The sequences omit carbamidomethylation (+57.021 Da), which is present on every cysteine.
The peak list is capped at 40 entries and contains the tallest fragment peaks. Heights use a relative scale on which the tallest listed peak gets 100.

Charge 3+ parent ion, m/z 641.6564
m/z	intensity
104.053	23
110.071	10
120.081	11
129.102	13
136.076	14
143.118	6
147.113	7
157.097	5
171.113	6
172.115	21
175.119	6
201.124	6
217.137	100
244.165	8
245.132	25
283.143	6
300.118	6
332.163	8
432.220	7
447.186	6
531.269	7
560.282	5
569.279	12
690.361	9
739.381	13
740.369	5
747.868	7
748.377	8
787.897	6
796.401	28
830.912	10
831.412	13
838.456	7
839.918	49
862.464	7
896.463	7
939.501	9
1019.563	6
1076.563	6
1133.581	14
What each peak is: y1+ 147.113, y4+ 432.220, y5+ 569.279, y7+ 739.381, y8+ 838.456, y9+ 939.501, y10+ 1076.563, y11+ 1133.581, y13++ 690.361, y14++ 747.868, y15++ 796.401, y15+++ 531.269, y16++ 839.918, y16+++ 560.282, y17++ 896.463, b2+ 245.132, b3+ 332.163, y1-H2O+ 129.102, y15-NH3++ 787.897, y16-H2O++ 830.912, y16-NH3++ 831.412, a2+ 217.137, int. VA-CO 143.118, int. VG 157.097, int. VA 171.113, int. IS 201.124, int. SPD 300.118, int. SPDF 447.186, Imm-M 104.053, Imm-H 110.071, Imm-F 120.081, y14++ 13C 748.377
Likeliest peptide: MISPDFVGHTVAVHNGNK
How sure: 0.99
Modifications: none
Mass error: +0.3 ppm
Explained intensity: 86%
Backbone bonds with an ion: 13 of 17
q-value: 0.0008
Observed mass: 1921.947 Da
Termini: one end was not made by the enzyme
Residues whose order the peaks leave open: F6-V7, A12-V13, N15-N17

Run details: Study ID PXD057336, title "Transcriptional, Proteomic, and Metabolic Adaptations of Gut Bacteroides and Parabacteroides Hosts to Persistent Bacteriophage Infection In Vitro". The proteins underwent trypsin digestion. Spectra were acquired by HCD fragmentation; the instrument was Orbitrap Exploris 480.